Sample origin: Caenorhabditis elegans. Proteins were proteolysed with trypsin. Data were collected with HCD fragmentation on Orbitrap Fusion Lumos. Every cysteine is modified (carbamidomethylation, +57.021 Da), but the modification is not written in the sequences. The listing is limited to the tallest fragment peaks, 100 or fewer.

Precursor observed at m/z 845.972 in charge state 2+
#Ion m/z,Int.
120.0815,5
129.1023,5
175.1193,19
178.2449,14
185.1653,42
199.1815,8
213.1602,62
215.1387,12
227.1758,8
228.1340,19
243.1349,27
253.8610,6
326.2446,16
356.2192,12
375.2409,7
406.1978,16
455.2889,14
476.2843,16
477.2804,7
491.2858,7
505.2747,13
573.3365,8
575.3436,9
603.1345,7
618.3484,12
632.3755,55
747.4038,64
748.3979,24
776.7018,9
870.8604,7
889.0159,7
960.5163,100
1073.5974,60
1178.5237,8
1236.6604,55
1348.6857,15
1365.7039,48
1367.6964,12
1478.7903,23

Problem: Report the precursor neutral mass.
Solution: 1689.929 Da [(m/z − 1.00728) × 2].

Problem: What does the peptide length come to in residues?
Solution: It has 15 residues.

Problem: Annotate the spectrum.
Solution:
175.1193 → y1
185.1653 → a2
199.1815 → LI-CO internal
213.1602 → b2
215.1387 → IE-CO internal
227.1758 → LI internal
228.1340 → LN internal
243.1349 → IE internal
326.2446 → b3
356.2192 → LIE internal
406.1978 → IEY internal
455.2889 → b4
476.2843 → y4
618.3484 → b5
632.3755 → y6
747.4038 → y7
960.5163 → y9
1073.5974 → y10
1236.6604 → y11
1348.6857 → y12-NH3
1365.7039 → y12
1478.7903 → y13

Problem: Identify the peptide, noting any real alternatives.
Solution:
- VLIEYLNVDGVTTVR (prob. 99%)

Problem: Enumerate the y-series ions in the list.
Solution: y1, y4, y6, y7, y9, y10, y11, y12 and y13.

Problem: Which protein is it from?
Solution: Histidine--tRNA ligase (hars-1, P34183), residues 317 to 331.